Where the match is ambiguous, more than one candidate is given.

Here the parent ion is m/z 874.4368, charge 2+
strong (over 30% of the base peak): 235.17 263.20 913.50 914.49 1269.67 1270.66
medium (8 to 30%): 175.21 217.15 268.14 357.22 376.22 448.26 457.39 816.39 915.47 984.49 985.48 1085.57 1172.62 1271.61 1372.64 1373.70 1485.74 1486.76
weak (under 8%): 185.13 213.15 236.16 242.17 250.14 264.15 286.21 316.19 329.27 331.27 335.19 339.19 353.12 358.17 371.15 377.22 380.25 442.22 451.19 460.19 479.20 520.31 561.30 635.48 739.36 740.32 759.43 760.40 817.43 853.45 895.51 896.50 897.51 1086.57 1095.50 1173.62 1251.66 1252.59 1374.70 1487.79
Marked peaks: {"175.21": "y1", "235.17": "a2", "263.20": "b2", "376.22": "b3", "377.22": "b3 iso1", "448.26": "y4", "451.19": "a4", "457.39": "y9²⁺", "479.20": "b4", "561.30": "y5", "759.43": "y7", "760.40": "y7 iso1", "816.39": "y8", "895.51": "y9-H2O", "896.50": "y9-NH3", "897.51": "y9-NH3 iso1", "913.50": "y9", "914.49": "y9 iso1", "984.49": "y10", "985.48": "y10 iso1", "1085.57": "y11", "1086.57": "b11", "1172.62": "y12", "1173.62": "y12 iso1", "1251.66": "y13-H2O", "1269.67": "y13", "1270.66": "y13 iso1", "1372.64": "y14", "1373.70": "y14 iso1", "1485.74": "y15"}
Leading candidate: YVLCPSTAPGPTLSADR, high
Elemental formula: C76H122N20O25S
Intensity explained: 74%
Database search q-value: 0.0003

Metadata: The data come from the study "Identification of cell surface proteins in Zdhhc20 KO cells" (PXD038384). Derived from Mus musculus. The protease here was trypsin. The measurements used Orbitrap Fusion Lumos as the mass spectrometer and HCD for fragmentation. The fragment scans are low resolution (about ±0.5 m/z).